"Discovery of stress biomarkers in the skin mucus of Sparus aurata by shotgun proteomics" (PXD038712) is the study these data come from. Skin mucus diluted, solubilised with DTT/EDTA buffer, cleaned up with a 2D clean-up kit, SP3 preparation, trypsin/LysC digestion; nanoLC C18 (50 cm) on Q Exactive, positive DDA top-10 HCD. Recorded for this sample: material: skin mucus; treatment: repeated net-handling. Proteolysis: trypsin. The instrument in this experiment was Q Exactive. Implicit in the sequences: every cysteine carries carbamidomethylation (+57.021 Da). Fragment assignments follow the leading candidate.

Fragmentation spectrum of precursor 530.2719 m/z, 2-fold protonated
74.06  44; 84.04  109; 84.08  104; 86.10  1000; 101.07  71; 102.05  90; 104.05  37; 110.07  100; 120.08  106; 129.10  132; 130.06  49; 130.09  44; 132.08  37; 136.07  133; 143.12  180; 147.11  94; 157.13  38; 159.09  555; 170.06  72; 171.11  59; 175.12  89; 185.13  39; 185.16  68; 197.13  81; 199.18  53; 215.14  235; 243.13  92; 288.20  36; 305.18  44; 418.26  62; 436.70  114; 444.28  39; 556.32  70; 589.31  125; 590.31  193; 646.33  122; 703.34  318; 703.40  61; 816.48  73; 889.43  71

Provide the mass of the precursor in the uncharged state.
That works out to 1058.529 Da: (m/z − 1.00728) × 2.

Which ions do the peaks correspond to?
175.12 -> y1, 589.31 -> y5, 646.33 -> y6, 703.34 -> y7, 889.43 -> y8, 171.11 -> b2, 436.70 -> y8-NH3(2+), 143.12 -> a2, 86.10 -> imm L/I, 136.07 -> imm Y, 159.09 -> imm W

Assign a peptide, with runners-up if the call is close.
GLWGGPGPYR
Match confidence: confident, 99%

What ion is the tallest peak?
m/z: 86.10 | Ion: imm L/I | Description: the immonium ion of leucine or isoleucine

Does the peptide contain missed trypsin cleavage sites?
Zero missed sites.

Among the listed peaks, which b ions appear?
b2.